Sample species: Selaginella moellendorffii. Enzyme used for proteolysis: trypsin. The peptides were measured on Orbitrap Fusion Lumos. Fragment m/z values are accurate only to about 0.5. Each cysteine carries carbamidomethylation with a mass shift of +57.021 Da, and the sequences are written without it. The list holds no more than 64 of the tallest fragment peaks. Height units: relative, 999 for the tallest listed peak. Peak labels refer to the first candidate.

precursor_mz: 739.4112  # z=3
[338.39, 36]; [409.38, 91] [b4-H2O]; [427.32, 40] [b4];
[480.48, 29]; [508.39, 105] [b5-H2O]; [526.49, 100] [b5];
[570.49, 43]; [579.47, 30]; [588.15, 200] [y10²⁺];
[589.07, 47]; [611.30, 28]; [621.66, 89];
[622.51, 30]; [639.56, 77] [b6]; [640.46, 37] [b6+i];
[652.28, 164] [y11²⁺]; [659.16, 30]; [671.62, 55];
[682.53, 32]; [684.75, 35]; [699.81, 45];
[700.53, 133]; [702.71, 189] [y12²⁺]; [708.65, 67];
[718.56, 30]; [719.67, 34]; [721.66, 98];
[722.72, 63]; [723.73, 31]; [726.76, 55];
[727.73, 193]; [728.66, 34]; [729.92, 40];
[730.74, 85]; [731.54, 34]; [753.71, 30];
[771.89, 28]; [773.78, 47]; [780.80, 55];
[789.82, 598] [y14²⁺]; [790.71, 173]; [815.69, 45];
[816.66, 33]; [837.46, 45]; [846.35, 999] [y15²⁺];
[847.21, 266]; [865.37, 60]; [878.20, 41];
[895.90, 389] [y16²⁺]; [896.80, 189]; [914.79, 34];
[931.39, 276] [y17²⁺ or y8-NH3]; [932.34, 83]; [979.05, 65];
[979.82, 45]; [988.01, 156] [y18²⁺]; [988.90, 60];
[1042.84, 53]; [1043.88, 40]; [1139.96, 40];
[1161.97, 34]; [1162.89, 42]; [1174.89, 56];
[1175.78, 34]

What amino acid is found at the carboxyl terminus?
K (lysine).

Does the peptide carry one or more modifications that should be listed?
No, nothing to report.

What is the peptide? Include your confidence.
* ELLAVISSTKPENYTPNIVK (near certain, 99%)

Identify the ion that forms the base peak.
The ion observed at m/z 846.35 is y15²⁺. It represents the last 15 residues (ISSTKPENYTPNIVK), charge 2+.

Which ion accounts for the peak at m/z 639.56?
Identity of m/z 639.56: b6 - the first 6 residues (ELLAVI), charge 1+.

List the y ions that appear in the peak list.
y10, y11, y12, y14, y15, y16 and y18.

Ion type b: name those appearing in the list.
b4, b5 and b6.